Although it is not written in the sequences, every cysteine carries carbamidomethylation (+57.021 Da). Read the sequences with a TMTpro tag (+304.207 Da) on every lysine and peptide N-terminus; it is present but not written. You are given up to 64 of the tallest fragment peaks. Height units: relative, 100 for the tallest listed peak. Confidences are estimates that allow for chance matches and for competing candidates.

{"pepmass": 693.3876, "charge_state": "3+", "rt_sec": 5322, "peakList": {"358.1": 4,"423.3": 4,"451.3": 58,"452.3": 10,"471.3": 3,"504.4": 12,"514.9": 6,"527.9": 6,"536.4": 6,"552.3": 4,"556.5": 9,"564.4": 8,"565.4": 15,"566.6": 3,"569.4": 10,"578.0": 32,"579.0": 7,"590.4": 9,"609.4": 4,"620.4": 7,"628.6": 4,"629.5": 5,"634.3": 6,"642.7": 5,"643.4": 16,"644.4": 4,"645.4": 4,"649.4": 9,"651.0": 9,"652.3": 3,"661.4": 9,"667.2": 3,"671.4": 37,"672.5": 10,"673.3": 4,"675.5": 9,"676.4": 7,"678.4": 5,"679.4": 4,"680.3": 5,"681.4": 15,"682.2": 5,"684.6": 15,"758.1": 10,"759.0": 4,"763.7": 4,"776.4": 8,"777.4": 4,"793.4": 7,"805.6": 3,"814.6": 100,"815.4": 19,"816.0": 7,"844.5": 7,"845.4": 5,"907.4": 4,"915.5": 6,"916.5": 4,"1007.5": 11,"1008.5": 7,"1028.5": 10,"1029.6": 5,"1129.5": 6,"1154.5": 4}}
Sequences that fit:
1) ISEPLYFMDNLK, 99%
Modifications: only the fixed ones
Theoretical neutral mass: 2077.1415 Da
Error: -0.3 ppm
Bonds covered: 7 of 11
Taxon: Homo sapiens
Neutral mass: 2077.141 Da
Ions assigned:
451.3: y1+
452.3: y1+ isotope
504.4: b6++
536.4: y6++
564.4: y2+
578.0: b7++
643.4: b8++
661.4: y3-NH3+
678.4: y3+
758.1: b10++
776.4: y4-NH3+
777.4: y4-NH3+ isotope
793.4: y4+
814.6: b11++
844.5: b5+
907.4: y5-NH3+
1007.5: b6+
1008.5: b6+ isotope
1154.5: b7+

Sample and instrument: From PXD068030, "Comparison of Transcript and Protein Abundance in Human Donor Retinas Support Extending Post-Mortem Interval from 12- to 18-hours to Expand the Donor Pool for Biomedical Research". Organism(s): Homo sapiens. Experimental condition: material: retina (macular punch inferior to fovea); mixed in multiplex: post-mortem interval 12 h and 18 h, 7 donors; fraction: high pH fraction 31% acetonitrile. Digested with trypsin. Precursors were fragmented using CID; instrument: Orbitrap Eclipse. Expect fragment mass errors of up to 0.5 m/z.